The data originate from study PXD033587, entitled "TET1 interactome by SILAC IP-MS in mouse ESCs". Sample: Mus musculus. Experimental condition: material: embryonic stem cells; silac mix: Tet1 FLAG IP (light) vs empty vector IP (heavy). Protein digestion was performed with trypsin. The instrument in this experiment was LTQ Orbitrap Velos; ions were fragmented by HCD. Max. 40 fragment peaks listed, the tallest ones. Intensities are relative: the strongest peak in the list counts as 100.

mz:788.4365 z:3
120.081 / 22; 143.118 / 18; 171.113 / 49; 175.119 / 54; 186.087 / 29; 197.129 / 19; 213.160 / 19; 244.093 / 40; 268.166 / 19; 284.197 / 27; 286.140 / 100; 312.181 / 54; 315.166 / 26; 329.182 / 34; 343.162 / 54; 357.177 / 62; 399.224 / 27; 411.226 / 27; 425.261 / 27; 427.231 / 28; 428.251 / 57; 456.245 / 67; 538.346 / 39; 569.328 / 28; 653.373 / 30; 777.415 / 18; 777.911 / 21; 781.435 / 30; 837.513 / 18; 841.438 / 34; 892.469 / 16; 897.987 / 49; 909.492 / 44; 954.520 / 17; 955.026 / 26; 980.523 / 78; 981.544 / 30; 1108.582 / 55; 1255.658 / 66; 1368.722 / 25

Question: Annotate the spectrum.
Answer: 175.119 = y1 +R, 312.181 = y2 +H, 425.261 = y3 +L, 538.346 = y4 +L, 653.373 = y5 +D, 781.435 = y6 +Q, 909.492 = y7 +Q, 980.523 = y8 +A, 1108.582 = y9 +Q, 1255.658 = y10 +F, 1368.722 = y11 +L, 777.415 = y13²⁺ +GQ, 841.438 = y15²⁺ +GA, 897.987 = y16²⁺ +L, 954.520 = y17²⁺ +I, 171.113 = b2 +LG, 286.140 = b3 +D, 357.177 = b4 +A, 456.245 = b5 +V, 569.328 = b6 +I, 892.469 = y7-NH3, 143.118 = a2, 329.182 = a4, 428.251 = a5, 186.087 = internal GQ, 213.160 = internal VI, 244.093 = internal QD, 284.197 = internal AVI, 343.162 = internal GDAV, 399.224 = internal DAVI, 120.081 = imm(F), 777.911 = y13²⁺ M+1, 955.026 = y17²⁺ M+1

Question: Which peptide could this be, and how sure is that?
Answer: {"LGDAVILGAGQLFQAQQDLLHR": "99%"}

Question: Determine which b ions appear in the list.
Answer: b2, b3, b4, b5 and b6.

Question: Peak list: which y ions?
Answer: y1, y2, y3, y4, y5, y6, y7, y8, y9, y10, y11, y13, y15, y16 and y17.

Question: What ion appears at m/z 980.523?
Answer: m/z 980.523 is labelled y8, which refers to the last 8 residues (AQQDLLHR), charge 1+.

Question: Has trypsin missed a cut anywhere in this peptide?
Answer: The peptide contains none.